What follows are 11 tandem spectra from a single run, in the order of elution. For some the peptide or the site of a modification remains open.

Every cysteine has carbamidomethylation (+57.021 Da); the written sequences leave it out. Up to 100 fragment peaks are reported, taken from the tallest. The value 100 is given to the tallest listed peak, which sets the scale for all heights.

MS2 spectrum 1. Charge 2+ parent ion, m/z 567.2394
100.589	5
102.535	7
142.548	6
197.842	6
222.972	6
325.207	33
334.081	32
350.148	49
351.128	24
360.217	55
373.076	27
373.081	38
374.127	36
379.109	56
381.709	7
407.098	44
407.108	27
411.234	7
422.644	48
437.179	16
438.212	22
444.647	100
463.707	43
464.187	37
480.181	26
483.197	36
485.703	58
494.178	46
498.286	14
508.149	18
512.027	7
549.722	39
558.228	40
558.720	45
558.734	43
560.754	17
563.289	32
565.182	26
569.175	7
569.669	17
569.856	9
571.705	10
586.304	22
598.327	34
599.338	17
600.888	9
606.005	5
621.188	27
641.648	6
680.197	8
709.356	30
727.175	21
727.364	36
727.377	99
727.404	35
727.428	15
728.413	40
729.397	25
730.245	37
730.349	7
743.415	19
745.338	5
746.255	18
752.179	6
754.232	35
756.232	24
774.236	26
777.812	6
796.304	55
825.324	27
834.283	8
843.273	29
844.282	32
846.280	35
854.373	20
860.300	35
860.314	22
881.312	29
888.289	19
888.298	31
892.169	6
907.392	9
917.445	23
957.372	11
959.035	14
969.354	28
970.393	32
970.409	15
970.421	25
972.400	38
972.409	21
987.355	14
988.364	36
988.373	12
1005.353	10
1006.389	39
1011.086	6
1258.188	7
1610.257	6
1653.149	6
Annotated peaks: b6 2+ at 444.65, y6 at 727.38, y7 2+ at 485.70, a2 at 379.11, y3 at 360.22, b7 2+ at 494.18, precursor-NH3 2+ at 558.72, b2 at 407.10, precursor-H2O 2+ isotope at 558.73, precursor-H2O 2+ at 558.23, y5 at 598.33, y6-H2O at 709.36, b7-H2O at 969.35, b5 at 774.24, b5-H2O at 756.23, b6 at 888.29, a5 at 746.26, a3 at 508.15, y7 at 970.41, b7 at 987.36
Candidate: YY[Phospho]ETHNVK
Estimated confidence: firm, 99%

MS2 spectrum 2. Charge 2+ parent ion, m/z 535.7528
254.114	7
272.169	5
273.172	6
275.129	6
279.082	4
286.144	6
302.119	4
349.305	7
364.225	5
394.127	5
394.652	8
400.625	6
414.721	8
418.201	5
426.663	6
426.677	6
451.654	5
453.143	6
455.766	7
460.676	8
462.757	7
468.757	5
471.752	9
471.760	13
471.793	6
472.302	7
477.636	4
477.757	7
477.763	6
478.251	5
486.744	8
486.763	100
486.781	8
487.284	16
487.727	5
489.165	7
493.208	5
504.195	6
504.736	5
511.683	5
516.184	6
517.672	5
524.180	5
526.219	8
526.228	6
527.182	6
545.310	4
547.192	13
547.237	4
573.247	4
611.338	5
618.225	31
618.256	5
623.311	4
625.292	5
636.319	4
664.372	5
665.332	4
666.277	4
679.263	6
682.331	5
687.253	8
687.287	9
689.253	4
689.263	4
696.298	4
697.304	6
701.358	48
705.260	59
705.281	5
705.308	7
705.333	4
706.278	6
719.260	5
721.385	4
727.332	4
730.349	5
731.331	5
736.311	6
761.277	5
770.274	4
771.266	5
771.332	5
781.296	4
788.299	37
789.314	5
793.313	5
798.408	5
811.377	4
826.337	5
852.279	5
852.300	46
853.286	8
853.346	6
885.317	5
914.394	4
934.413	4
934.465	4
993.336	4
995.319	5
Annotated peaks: precursor-H3PO4 2+ at 486.76, b7-H3PO4 at 701.36, y2 at 272.17, b8-H3PO4 at 798.41, b5 at 545.31, y8 at 914.39
Candidate: RSTSLSS[Phospho]PR
Estimated confidence: fair, 75%
Not ruled out: RSTSLS[Phospho]SPR - speculative, 10%; another sequence or form - speculative, 15%

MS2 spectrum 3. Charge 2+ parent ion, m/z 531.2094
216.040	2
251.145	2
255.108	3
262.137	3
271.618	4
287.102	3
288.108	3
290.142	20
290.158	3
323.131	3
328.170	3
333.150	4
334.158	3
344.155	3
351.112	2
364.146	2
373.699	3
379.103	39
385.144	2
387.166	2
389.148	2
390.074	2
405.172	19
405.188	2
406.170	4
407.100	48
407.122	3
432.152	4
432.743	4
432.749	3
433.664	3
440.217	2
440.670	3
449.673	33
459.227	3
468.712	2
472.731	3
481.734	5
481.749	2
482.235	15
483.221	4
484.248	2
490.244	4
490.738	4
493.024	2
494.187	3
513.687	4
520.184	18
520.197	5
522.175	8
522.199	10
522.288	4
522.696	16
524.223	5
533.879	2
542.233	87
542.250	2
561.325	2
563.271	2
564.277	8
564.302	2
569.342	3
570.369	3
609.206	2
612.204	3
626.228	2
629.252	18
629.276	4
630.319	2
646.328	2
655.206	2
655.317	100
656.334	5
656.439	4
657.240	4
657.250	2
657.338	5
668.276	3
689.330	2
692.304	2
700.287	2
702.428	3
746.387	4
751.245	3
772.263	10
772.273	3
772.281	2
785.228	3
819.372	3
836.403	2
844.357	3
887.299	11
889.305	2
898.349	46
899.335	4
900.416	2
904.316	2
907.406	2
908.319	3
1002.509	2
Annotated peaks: y5 at 655.32, y4 at 542.23, b2 at 407.10, y6 at 898.35, a2 at 379.10, y6 2+ at 449.67, y2 at 290.14, y3 at 405.17, a4 at 629.25, b3 at 520.18, precursor-NH3 2+ at 522.70, b6 at 887.30, precursor-H2O 2+ at 522.20, y4-H2O at 524.22, b4 at 657.24, y4 2+ at 271.62, b5 at 772.27, y6-H2O 2+ at 440.67, y3-H2O at 387.17, Y(ph) immonium at 216.04, internal-Y[Phospho]LHD at 609.21
Candidate: YY[Phospho]LHDDR
Estimated confidence: firm, 99%

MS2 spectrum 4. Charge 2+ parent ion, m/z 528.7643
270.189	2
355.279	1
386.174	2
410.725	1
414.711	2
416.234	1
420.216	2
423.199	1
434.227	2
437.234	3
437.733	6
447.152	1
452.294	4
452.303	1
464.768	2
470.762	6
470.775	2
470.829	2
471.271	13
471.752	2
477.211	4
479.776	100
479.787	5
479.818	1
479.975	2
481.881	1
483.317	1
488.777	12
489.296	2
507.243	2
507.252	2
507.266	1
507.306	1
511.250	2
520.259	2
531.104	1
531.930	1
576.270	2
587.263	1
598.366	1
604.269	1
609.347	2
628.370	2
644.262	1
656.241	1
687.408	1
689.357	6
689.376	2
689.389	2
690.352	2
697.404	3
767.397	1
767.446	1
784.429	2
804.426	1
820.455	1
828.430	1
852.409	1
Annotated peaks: precursor-H3PO4 2+ at 479.78, y7-H3PO4 at 689.36, b4-H3PO4 at 452.29, b7-H3PO4 at 697.40, precursor-NH3 2+ at 520.26, y5 at 507.25, b8-H3PO4 at 784.43, y4 at 420.22, y6-H3PO4 at 576.27, b2 at 270.19, a3 at 355.28, y6-H2O at 656.24
Candidate: IRLS[Phospho]SSASR
Estimated confidence: good, 95%

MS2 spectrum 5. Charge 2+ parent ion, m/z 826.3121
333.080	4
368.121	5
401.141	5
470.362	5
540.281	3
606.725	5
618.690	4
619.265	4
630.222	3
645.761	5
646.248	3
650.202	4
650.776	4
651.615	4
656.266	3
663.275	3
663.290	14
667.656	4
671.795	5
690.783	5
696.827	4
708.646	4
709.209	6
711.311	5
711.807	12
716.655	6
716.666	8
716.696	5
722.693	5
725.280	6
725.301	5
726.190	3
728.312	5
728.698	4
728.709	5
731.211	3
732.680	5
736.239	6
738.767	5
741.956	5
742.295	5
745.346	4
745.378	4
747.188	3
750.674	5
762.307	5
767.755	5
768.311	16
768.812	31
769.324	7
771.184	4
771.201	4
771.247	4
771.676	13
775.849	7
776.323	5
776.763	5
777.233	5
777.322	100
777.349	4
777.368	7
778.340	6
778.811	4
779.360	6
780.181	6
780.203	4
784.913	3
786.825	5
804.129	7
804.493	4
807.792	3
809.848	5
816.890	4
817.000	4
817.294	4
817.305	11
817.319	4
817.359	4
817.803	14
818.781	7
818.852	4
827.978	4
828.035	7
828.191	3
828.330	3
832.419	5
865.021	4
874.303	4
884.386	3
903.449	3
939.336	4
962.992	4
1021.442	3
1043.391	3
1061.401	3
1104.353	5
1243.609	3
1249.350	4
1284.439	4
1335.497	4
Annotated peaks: precursor-H3PO4 2+ at 777.32, precursor-NH3 2+ at 817.80, y5 at 663.29, precursor-H2O 2+ at 817.31, b9 at 1104.35, b7-H3PO4 at 776.32, b7 at 874.30, y10-H3PO4 2+ at 619.27, y10 at 1335.50, y8 at 1021.44
Candidate: DNSS[Phospho]FDKDDNQMR
Estimated confidence: fair, 75%
Not ruled out: DNS[Phospho]SFDKDDNQMR - speculative, 10%

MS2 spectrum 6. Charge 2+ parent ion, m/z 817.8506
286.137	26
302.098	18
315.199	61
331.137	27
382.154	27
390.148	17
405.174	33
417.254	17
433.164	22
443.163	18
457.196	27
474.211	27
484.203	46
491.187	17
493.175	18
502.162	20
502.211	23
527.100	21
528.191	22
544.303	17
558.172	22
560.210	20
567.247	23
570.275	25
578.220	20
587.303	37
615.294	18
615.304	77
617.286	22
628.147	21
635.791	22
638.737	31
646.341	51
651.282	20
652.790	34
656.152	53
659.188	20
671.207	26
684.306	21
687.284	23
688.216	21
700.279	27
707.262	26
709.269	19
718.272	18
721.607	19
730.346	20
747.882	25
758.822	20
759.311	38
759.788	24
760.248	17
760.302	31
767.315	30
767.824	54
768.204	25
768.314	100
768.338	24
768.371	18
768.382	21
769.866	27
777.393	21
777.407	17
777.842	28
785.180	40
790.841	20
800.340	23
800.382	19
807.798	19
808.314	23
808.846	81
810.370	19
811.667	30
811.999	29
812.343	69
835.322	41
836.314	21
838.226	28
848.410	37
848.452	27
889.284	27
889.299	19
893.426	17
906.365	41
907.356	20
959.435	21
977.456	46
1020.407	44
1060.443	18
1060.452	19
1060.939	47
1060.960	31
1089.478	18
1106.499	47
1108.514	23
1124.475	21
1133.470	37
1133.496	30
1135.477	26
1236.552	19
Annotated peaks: precursor-H2O 2+ at 808.85, b5-H2O at 484.20, y8 at 1020.41, y7 at 906.37, y6 at 835.32, a6 at 587.30, y9 at 1133.50, y5 at 707.26, b5 at 502.21, y9 2+ at 567.25, y4-H2O at 560.21, y4 at 578.22, y11-H2O 2+ at 651.28, y12-NH3 2+ at 709.27, b8 at 800.38, b6 at 615.29, y2 at 390.15, y3 at 491.19
Candidate: LSDGEINAQESTY[Phospho]K
Estimated confidence: firm, 99%

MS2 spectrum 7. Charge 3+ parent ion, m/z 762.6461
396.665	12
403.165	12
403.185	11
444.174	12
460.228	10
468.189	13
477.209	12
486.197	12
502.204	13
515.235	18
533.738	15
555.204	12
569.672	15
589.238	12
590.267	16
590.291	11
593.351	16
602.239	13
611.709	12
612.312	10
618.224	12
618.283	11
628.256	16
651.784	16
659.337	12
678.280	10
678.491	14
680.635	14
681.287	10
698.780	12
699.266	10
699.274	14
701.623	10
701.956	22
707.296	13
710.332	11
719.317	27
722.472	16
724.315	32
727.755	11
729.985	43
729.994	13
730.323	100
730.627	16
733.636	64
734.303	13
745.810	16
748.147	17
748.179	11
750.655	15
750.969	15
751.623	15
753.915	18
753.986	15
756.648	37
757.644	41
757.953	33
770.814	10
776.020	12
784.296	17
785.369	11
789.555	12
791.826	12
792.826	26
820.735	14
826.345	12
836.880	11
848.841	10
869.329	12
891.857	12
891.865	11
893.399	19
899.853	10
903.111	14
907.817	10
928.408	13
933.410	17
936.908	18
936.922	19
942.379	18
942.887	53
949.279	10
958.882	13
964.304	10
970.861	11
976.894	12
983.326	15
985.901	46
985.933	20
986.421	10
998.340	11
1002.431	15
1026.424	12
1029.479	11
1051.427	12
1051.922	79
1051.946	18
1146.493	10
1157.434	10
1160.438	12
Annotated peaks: precursor-H3PO4 3+ isotope at 730.32, y20 3+ at 733.64, y18 2+ at 985.90, precursor-H3PO4 3+ at 729.99, precursor-H2O 3+ at 756.65, y6 at 719.32, y17-H3PO4 2+ at 893.40, y17 2+ at 942.38, y18-H3PO4 2+ at 936.91, y8 at 933.41, b15 2+ at 784.30, y5 at 590.27, y9-H3PO4 at 1002.43, y18-H2O 2+ at 976.89, y19 2+ at 1051.43, b5-H2O at 486.20, b4 at 403.17, internal-EQDA at 444.17, y16 2+ at 891.87, b16 2+ at 848.84, y10 at 1157.43
Candidate: SPMSTNSSVHTGS[Phospho]DVEQDAEK
Estimated confidence: fair, 65%
Not ruled out: SPMSTNSSVHT[Phospho]GSDVEQDAEK - speculative, 15%; another sequence or form - speculative, 20%

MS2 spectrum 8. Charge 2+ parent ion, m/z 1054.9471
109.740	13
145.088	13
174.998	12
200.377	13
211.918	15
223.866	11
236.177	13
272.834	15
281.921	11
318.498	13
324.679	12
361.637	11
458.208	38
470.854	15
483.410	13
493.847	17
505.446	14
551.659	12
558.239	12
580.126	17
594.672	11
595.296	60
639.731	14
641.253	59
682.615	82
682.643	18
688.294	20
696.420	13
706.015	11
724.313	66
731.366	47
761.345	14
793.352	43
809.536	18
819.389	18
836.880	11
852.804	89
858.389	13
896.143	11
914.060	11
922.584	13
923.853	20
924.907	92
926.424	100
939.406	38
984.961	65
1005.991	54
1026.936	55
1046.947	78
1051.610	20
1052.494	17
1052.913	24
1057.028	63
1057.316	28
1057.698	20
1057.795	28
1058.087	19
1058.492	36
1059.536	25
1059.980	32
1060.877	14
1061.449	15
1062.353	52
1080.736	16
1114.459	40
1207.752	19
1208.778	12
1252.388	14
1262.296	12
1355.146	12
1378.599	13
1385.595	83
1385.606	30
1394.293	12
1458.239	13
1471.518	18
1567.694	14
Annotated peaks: y13 at 1385.60, b6 at 724.31, y5 at 641.25, y7-H3PO4 at 731.37, y10 at 1114.46, b4 at 458.21
Candidate: TCPVHESPSGIDTSETS[Phospho]PK
Estimated confidence: tentative, 60%
Not ruled out: TCPVHESPSGIDTS[Phospho]ETSPK - speculative, 10%; TCPVHESPSGIDTSET[Phospho]SPK - speculative, 10%; TCPVHESPSGIDT[Phospho]SETSPK - speculative, 5%; another sequence or form - speculative, 15%

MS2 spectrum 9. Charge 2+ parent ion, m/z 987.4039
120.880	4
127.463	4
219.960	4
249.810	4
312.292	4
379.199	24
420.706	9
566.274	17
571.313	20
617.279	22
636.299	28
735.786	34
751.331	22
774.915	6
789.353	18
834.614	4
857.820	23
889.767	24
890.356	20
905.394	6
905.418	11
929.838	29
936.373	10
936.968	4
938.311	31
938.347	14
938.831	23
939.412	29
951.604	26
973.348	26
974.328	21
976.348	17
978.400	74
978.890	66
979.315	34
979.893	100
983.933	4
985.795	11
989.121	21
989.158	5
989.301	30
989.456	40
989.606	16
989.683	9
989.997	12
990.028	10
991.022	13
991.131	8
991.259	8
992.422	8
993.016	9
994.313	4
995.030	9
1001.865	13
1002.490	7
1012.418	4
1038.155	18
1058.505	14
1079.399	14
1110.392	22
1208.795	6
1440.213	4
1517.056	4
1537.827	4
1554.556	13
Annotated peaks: precursor-H2O 2+ at 978.40, precursor-NH3 2+ at 978.89, y12-NH3 2+ at 735.79, y6 at 636.30, b7 at 973.35, y3 at 379.20, y14-NH3 2+ at 857.82, b8 at 1110.39, y7 at 751.33
Candidate: NKEDQY[Phospho]DHLDAADMTK
Estimated confidence: good, 90%

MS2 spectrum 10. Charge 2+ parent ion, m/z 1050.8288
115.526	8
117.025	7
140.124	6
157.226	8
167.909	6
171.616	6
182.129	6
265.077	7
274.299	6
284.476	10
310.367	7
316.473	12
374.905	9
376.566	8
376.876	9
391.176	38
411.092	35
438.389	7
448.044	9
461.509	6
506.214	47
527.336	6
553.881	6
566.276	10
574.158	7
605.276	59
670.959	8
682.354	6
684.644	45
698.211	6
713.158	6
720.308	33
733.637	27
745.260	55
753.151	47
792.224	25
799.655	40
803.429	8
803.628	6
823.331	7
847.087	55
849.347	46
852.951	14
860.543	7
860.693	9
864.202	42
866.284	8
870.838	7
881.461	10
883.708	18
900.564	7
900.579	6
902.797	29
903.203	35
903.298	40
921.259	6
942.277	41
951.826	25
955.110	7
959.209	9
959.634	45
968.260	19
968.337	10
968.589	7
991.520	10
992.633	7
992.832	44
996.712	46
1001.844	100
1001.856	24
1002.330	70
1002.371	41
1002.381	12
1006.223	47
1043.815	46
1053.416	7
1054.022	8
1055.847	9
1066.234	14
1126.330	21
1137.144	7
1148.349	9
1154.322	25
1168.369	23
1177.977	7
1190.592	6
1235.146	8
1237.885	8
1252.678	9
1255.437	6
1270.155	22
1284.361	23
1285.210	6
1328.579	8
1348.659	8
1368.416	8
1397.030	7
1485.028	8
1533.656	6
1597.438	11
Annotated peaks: precursor-H3PO4 2+ at 1001.84, y5 at 605.28, b6-NH3 at 753.15, y4 at 506.21, y7 at 849.35, y14 2+ isotope at 903.30, y3 at 391.18, b3 at 411.09, y6 at 720.31, y14 2+ at 902.80, b9-H3PO4 at 1154.32, b8-H3PO4 at 968.26, b8 at 1066.23
Candidate: S[Phospho]ENEDDS[Phospho]EWEDVDDEK
Estimated confidence: firm, 99%

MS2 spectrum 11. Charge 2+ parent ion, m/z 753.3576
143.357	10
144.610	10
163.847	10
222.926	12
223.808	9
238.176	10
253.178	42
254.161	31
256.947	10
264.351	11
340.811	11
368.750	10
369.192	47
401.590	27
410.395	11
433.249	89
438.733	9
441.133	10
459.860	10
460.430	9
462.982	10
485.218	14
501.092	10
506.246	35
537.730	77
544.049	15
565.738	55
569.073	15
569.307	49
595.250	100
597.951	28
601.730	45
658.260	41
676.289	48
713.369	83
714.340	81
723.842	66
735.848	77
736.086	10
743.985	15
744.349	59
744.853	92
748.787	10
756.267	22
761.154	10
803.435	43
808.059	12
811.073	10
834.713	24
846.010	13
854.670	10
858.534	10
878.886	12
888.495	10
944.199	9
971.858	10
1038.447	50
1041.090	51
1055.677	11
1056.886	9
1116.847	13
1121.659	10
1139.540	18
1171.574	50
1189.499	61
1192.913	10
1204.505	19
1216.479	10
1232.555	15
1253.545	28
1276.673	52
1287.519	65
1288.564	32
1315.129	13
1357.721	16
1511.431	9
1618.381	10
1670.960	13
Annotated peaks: b9 2+ at 595.25, precursor-NH3 2+ at 744.85, b8 2+ at 537.73, b9 at 1189.50, precursor-H2O 2+ at 744.35, y8 at 1038.45, b5 at 569.31, b3 at 369.19, y5-NH3 at 658.26, b10 at 1288.56, b2 at 254.16
Candidate: RPDVTYVY[Phospho]DVAK
Estimated confidence: fair, 65%
Not ruled out: RPDVTY[Phospho]VYDVAK - speculative, 35%

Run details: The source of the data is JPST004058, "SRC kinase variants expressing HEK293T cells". Taxon: Homo sapiens. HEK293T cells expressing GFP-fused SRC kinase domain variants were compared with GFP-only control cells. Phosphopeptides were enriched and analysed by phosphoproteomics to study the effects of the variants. Cleavage enzyme: trypsin.